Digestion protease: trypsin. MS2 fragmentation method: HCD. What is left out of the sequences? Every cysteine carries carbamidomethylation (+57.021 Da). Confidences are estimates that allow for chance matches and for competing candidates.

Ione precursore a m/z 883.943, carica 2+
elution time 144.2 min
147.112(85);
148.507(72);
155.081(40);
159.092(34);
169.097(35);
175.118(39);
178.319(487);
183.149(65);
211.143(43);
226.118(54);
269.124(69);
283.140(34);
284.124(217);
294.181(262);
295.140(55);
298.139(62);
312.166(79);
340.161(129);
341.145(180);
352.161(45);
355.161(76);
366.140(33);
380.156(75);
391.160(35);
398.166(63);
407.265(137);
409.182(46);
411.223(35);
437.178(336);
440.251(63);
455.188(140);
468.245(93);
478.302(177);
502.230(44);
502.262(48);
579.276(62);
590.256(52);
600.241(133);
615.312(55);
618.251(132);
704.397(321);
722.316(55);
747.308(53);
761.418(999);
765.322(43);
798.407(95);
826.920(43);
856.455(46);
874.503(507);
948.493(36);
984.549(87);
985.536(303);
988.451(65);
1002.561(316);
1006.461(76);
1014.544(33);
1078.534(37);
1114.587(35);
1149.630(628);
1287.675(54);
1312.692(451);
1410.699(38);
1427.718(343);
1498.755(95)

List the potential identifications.
GGGPADYFQLGPEALFK
Certainty: high

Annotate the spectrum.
{"147.112": "y1+", "155.081": "int. GP", "169.097": "int. PA", "226.118": "int. GPA", "269.124": "b4+", "283.140": "int. GGPA", "284.124": "int. PAD", "294.181": "y2+", "298.139": "int. PEA", "312.166": "a5+", "340.161": "b5+", "341.145": "int. GPAD", "355.161": "int. GPEA", "407.265": "y3+", "411.223": "int. PEAL", "437.178": "b6-H2O+", "455.188": "b6+", "478.302": "y4+", "590.256": "a7+", "600.241": "b7-H2O+", "618.251": "b7+", "704.397": "y6+", "722.316": "int. PADYFQ", "747.308": "b8-H2O+", "761.418": "y7+", "765.322": "b8+", "798.407": "y14++", "826.920": "y15++", "874.503": "y8+", "984.549": "y9-H2O+", "985.536": "y9-NH3+", "988.451": "b10-H2O+", "1002.561": "y9+", "1006.461": "b10+", "1149.630": "y10+", "1312.692": "y11+", "1410.699": "y12-NH3+", "1427.718": "y12+", "1498.755": "y13+"}

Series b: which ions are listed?
b4, b5, b6, b7, b8 and b10.

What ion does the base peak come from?
Ion y7+ is the peak at m/z 761.418: the last 7 residues (GPEALFK), charge 1+.

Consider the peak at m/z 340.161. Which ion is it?
m/z 340.161 is labelled b5+, which refers to the first 5 residues (GGGPA), charge 1+.

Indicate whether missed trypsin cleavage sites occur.
No missed cleavages.